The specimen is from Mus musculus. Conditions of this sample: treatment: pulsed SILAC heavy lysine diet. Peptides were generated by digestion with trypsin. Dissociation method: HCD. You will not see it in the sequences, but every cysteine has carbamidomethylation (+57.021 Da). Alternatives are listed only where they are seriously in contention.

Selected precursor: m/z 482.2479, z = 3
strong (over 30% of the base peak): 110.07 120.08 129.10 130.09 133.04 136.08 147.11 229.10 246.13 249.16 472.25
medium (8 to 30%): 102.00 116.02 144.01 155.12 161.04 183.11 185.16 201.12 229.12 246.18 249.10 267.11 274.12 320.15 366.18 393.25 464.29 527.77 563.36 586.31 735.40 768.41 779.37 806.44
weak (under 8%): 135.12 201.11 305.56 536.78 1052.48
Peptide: CLVEHAGDVAFVK (prob. 0.99)
Calculated mass: 1443.7180 Da | Error: +2.7 ppm | Matched intensity: 75% | Bonds covered: 10 of 12 | Taxon: Mus musculus | Measured neutral mass: 1443.722 Da
Labelled peaks:
* 110.07 = immonium H
* 120.08 = immonium F
* 129.10 = y_1-H2O+
* 130.09 = y_1-NH3+
* 133.04 = a_1+
* 147.11 = y_1+
* 201.12 = internal-VE-CO
* 229.12 = internal-VE
* 246.13 = a_2+
* 246.18 = y_2+
* 249.10 = internal-EH-H2O
* 267.11 = internal-EH
* 274.12 = b_2+
* 320.15 = b_5++
* 366.18 = internal-VEH
* 393.25 = y_3+
* 464.29 = y_4+
* 472.25 = y_9++
* 527.77 = y_10-H2O++
* 536.78 = y_10++
* 563.36 = y_5+
* 586.31 = y_11++
* 735.40 = y_7+
* 806.44 = y_8+
* 1052.48 = b_10+